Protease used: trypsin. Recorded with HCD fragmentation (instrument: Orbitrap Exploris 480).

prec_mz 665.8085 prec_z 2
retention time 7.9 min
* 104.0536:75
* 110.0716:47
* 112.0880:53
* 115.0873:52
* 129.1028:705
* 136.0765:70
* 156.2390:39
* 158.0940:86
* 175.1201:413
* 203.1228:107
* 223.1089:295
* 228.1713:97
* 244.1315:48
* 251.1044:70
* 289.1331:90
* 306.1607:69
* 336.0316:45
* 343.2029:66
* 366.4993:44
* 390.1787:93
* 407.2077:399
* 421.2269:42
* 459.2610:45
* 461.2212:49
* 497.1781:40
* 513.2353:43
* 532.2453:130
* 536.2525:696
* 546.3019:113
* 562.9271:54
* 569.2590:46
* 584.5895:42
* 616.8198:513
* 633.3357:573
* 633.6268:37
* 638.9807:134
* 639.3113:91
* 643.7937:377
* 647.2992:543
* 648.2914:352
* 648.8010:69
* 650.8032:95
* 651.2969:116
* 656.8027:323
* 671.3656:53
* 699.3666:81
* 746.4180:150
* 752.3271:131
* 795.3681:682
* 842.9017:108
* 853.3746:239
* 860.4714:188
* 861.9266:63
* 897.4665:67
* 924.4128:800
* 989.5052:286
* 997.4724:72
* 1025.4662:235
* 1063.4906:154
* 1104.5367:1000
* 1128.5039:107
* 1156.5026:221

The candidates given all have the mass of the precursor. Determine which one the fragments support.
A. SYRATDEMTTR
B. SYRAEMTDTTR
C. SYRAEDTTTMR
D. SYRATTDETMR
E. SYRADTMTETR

Choice D, SYRATTDETMR. Count of matched b and y ions: 7 for A, 6 for B, 9 for C, 12 for D and 6 for E.

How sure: very high, 99%
Explained peaks: 924.4128 = b8, 536.2525 = y4, 795.3681 = b7, 175.1201 = y1, 407.2077 = b3, 656.8027 = parent-H2O^2+, 223.1089 = a2, 853.3746 = y7, 1025.4662 = b9, 1156.5026 = b10, 1063.4906 = y9-NH3, 752.3271 = y6, 532.2453 = y9-NH3^2+, 1128.5039 = a10, 390.1787 = b3-NH3, 289.1331 = y2-NH3, 158.0940 = y1-NH3, 104.0536 = immonium M, 136.0765 = immonium Y, 251.1044 = b2, 306.1607 = y2, 112.0880 = immonium R-NH3, 461.2212 = b4-NH3, 513.2353 = b9^2+
Probably mixed in: VKDENISSGAGVR, 2+, precursor 666.35. Ions: 228.1713 = b2, 343.2029 = b3, 546.3019 = y6, 633.3357 = y7, 746.4180 = y8, 989.5052 = y10, 1104.5367 = y11